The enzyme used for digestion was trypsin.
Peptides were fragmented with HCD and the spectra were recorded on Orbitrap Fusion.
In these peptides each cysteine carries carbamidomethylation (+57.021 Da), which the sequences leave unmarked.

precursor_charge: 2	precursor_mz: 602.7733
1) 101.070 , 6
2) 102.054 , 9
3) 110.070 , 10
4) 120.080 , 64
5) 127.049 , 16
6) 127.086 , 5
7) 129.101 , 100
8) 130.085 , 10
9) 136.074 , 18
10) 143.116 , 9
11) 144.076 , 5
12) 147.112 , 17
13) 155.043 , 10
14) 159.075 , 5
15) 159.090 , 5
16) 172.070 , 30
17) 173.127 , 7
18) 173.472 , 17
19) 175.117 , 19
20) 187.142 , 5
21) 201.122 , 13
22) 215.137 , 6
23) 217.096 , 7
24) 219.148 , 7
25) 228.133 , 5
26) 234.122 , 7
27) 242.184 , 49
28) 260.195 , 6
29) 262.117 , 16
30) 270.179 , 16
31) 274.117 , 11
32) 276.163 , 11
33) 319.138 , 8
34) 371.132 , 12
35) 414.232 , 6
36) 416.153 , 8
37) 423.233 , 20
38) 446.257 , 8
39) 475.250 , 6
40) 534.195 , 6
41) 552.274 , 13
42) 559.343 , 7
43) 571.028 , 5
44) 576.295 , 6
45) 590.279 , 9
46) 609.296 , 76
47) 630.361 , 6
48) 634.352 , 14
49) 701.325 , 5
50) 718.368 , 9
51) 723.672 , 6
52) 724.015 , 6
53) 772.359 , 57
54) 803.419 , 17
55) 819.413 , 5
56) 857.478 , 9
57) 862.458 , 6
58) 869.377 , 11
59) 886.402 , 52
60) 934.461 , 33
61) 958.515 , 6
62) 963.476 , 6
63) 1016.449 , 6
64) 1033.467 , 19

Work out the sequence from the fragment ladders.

Charge 2+ and m/z 602.7733 put the neutral mass of the precursor at 1203.532 Da.

y fragments, read from the C-terminus, starting with one water and one proton (19.018):
y1 175.117: +156.099 = R
y2 276.163: +101.046 = T
y3 423.233: +147.070 = F
y4 552.274: +129.041 = E
y5 609.296: +57.022 = G
y6 772.359: +163.063 = Y
y7 886.402: +114.043 = N
y8 1033.467: +147.065 = F
Spacing between the final y ion and MH+: 171.07 = a gap consistent with G + N

The b series goes from the N-terminus, and its starting value is a proton (1.007):
b2 172.070: +171.063 = a gap consistent with G + N
b3 319.138: +147.068 = F

Sequence with mass gaps: [171.063 Da]FNYGEFTR.

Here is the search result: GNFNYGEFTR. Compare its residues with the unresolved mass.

GN accounts for the 171.063 gap (calc. 171.064).
Its calculated mass is 1203.531 Da, and the precursor gives 1203.532.

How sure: 99%
Explained peaks: 102.054 (Imm-E) | 120.080 (Imm-F) | 136.074 (Imm-Y) | 144.076 (a2+) | 155.043 (b2-NH3+) | 172.070 (b2+) | 175.117 (y1+) | 234.122 (int NF-CO) | 262.117 (int NF) | 276.163 (y2+) | 319.138 (b3+) | 416.153 (b4-NH3+) | 423.233 (y3+) | 552.274 (y4+) | 609.296 (y5+) | 772.359 (y6+) | 869.377 (y7-NH3+) | 886.402 (y7+) | 1016.449 (y8-NH3+) | 1033.467 (y8+)